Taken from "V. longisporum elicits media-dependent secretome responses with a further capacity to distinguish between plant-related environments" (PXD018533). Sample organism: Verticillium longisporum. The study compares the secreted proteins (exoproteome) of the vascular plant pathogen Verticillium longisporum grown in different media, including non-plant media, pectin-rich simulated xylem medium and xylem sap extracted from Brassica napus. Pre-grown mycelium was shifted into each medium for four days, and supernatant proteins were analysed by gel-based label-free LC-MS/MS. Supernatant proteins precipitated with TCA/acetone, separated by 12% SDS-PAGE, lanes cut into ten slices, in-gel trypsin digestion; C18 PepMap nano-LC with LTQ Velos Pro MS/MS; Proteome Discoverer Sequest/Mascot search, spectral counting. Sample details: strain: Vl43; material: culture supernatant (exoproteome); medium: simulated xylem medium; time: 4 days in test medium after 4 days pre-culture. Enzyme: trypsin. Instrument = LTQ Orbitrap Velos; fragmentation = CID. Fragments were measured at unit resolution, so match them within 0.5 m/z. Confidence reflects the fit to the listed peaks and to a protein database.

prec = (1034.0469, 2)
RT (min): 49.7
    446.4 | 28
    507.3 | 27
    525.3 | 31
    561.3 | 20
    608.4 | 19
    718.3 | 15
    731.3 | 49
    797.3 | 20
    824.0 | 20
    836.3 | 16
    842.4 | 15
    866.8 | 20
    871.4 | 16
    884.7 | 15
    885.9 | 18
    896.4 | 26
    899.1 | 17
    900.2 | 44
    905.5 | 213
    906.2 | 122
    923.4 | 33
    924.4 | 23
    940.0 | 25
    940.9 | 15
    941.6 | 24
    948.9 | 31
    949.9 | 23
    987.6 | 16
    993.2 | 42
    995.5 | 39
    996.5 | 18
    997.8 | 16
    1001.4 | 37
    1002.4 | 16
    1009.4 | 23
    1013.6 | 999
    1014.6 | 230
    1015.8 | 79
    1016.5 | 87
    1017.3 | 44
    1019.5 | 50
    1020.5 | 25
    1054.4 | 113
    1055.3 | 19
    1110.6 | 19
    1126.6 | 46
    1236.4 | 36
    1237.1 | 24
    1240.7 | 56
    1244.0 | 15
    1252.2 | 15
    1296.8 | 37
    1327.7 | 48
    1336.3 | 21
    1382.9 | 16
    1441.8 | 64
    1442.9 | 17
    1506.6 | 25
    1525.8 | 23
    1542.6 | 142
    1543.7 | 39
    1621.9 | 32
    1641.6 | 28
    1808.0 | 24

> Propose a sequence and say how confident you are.
1) IGSPAVTNSNIPGQGLDWLK, very strong

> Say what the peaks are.
y3 = 446.4, b6-H2O = 507.3, b6 = 525.3, y4 = 561.3, y6 = 731.3, y17-H2O^2 = 896.4, y17^2 = 905.5, b10-H2O = 923.4, y18-H2O^2 = 940.0, b10 = 941.6, y18^2 = 948.9, y9-H2O = 995.5, y9 = 1013.6, y9 isotope = 1014.6, b11 = 1054.4, b11 isotope = 1055.3, y10 = 1126.6, y11 = 1240.7, y12 = 1327.7, y13 = 1441.8, y13 isotope = 1442.9, y14-NH3 = 1525.8, y14 = 1542.6, y14 isotope = 1543.7, b17 = 1621.9, b18 = 1808.0

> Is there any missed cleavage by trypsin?
None.

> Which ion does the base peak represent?
That's y9 at m/z 1013.6, in other words the last 9 residues (PGQGLDWLK), charge 1+.

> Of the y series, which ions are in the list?
y3, y4, y6, y9, y10, y11, y12, y13, y14, y17 and y18.

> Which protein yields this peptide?
SPX domain-containing protein (BN1723_014426, A0A0G4MA95), residues 405 to 424; the same sequence is also encoded elsewhere (other genes: 2).